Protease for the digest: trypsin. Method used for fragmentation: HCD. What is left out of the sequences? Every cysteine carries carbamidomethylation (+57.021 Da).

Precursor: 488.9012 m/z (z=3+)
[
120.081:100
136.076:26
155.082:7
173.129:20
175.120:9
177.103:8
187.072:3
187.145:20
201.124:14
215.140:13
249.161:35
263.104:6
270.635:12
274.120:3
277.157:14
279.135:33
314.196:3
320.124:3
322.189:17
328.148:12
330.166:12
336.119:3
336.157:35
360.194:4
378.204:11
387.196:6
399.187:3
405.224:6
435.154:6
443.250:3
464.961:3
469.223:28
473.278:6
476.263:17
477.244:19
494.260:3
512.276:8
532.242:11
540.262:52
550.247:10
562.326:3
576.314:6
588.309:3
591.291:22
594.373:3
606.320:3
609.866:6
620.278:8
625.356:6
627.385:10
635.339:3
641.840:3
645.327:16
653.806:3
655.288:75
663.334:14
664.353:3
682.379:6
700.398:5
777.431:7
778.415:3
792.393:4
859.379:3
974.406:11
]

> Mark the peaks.
120.08,immonium F
136.08,immonium Y
175.12,y1
187.07,internal DA
187.15,internal LT-CO
215.14,internal LT
249.16,a2
263.10,internal FD
270.64,y4(2+)
277.16,b2
320.12,internal DGF
322.19,y2
328.15,y5(2+)
330.17,internal TLD
360.19,b3-H2O
378.20,b3
405.22,y3-CH4SO
435.15,internal DGFD
443.25,internal LTLD
469.22,y3
473.28,b4-H2O
476.26,y4-CH4SO
540.26,y4
588.31,b5-H2O
591.29,y5-CH4SO
606.32,b5
635.34,a6
645.33,b6-H2O
655.29,y5
663.33,b6
792.39,b7-H2O
859.38,y7
974.41,y8

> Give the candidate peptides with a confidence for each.
YLTLDGFDAM[Oxidation]FR
Estimated confidence: 0.99
Close rivals: none close

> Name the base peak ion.
Peak m/z 120.081 -> immonium F: the immonium ion of phenylalanine.

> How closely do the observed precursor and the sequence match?
Calc. m/z 488.8991, error +4.3 ppm.

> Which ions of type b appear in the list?
b2, b3, b5 and b6.

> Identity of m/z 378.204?
The peak at m/z 378.204 belongs to b3, i.e. the first 3 residues (YLT), charge 1+.